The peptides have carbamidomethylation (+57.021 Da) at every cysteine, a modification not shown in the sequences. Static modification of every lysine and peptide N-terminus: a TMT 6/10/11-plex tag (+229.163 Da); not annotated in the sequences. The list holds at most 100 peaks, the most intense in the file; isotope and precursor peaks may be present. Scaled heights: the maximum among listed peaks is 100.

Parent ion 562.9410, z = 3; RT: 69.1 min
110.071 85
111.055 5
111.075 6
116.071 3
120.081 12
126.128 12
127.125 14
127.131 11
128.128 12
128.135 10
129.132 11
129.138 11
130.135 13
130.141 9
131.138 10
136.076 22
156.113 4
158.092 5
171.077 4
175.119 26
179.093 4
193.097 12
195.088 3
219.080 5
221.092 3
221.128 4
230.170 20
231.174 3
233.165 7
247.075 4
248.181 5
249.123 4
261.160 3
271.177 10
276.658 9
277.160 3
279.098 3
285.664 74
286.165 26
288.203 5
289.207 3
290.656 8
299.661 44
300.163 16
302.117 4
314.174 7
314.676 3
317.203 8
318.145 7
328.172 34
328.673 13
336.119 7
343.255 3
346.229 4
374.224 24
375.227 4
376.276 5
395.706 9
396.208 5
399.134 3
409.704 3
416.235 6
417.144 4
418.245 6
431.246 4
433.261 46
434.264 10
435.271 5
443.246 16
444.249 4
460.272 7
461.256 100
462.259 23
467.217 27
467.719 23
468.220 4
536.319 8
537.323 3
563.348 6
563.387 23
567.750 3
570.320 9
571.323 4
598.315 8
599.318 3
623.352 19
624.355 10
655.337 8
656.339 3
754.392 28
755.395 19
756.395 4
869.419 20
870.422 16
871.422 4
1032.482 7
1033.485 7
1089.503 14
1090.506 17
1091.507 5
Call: SGSHGYDMSTFIR
Estimated probability: 99%
Theoretical neutral mass: 1685.8034 Da; Mass error: -1.3 ppm; Bonds covered: 11 of 12; Source protein: Clathrin coat assembly protein AP180 (Snap91, Q61548); Species: Mus musculus; Observed mass: 1685.801 Da; Order taken from the database: T10-F11
Matched peaks: 461.256 [b3]; 110.071 [immonium H]; 433.261 [a3]; 299.661 [b4^2]; 328.172 [b5^2]; 754.392 [y6]; 467.217 [b7^2]; 175.119 [y1]; 374.224 [b2]; 462.259 [b3 13C]; 467.719 [b7^2 13C]; 136.076 [immonium Y]; 230.170 [tag ion]; 869.419 [y7]; 755.395 [y6 13C]; 623.352 [y5]; 1090.506 [y9 13C]; 870.422 [y7 13C]; 443.246 [b3-H2O]; 300.163 [b4^2 13C]; 1089.503 [y9]; 127.125 [tag reporter]; 328.673 [b5^2 13C]; 130.135 [tag reporter]; 126.128 [tag reporter]; 120.081 [immonium F]; 193.097 [internal-GY-CO]; 128.128 [tag reporter]; 129.138 [tag reporter]; 127.131 [tag reporter]; 129.132 [tag reporter]; 624.355 [y5 13C]; 131.138 [tag reporter]; 271.177 [y2-NH3]; 128.135 [tag reporter]; 434.264 [a3 13C]; 570.320 [a4]; 130.141 [tag reporter]; 655.337 [b5]; 290.656 [b4-H2O^2]; 536.319 [y4]; 598.315 [b4]; 317.203 [b1]; 1033.485 [y8 13C]; 233.165 [internal-FI-CO]; 336.119 [internal-GYD]; 1032.482 [y8]; 418.245 [y3-NH3]; 111.075 [immonium H 13C]; 435.271 [a3 13C2]; 158.092 [y1-NH3]; 219.080 [internal-MS]; 1091.507 [y9 13C2]; 288.203 [y2]; 756.395 [y6 13C2]; 871.422 [y7 13C2]; 468.220 [b7^2 13C2]; 444.249 [b3-H2O 13C]; 375.227 [b2 13C]; 221.128 [internal-TF-CO]; 571.323 [a4 13C]; 249.123 [internal-TF]; 346.229 [a2]; 247.075 [internal-DM]; 409.704 [b6^2]; 279.098 [internal-YD]; 537.323 [y4 13C]; 195.088 [internal-HG]; 656.339 [b5 13C]; 221.092 [internal-GY]; 231.174 [tag ion 13C]; 599.318 [b4 13C]; 261.160 [internal-FI]

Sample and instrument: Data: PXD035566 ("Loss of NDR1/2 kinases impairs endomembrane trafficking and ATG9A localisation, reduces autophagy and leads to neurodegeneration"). Biological source: Mus musculus. Hippocampus lysis, trypsin digestion, TMT 10-plex labelling, pooling, C18 cleanup, sequential TiO2/Fe-NTA phosphoenrichment (flow-through for total proteome), high-pH reversed-phase fractionation; DDA on Orbitrap Eclipse with HCD MS2 or SPS MS3. Enzyme: trypsin. These are HCD spectra acquired on Orbitrap Eclipse.